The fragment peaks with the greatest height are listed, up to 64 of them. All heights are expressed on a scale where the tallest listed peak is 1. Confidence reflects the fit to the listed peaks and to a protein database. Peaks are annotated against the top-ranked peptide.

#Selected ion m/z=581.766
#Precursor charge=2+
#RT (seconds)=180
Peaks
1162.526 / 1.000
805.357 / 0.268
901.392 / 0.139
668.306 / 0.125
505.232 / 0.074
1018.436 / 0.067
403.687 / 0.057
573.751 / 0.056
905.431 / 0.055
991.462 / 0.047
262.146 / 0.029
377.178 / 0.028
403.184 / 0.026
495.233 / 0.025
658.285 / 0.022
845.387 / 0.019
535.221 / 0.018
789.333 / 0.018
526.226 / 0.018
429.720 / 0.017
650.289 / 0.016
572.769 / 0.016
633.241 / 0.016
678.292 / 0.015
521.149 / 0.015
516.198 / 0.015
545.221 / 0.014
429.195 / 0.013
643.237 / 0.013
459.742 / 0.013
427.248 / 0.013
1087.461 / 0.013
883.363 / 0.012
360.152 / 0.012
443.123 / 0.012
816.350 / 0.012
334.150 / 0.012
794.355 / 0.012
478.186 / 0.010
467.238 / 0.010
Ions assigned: prec at 1162.526, y6 at 805.357, b8 at 901.392, y5 at 668.306, y4 at 505.232, y2 at 262.146, y3 at 377.178, y6++ at 403.184, b5 at 495.233, b6 at 658.285, y5-H2O at 650.289, prec-H2O++ at 572.769, b8-H2O at 883.363, y3-NH3 at 360.152, a5 at 467.238
Top hit: SGNVHYQDSR
Estimated confidence: almost certain, 99%
Formula: C47H71N17O18
Calculated monoisotopic mass: 1161.5163 Da
Matched intensity: 76%
Bond coverage: 5 of 9
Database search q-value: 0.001
Cleavage: one end was not made by the enzyme
Order not fixed by the main ion series: S1-V4, S9-R10

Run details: Organism(s): Flavobacterium johnsoniae. Digestion enzyme: trypsin. Acquisition instrument: timsTOF Pro.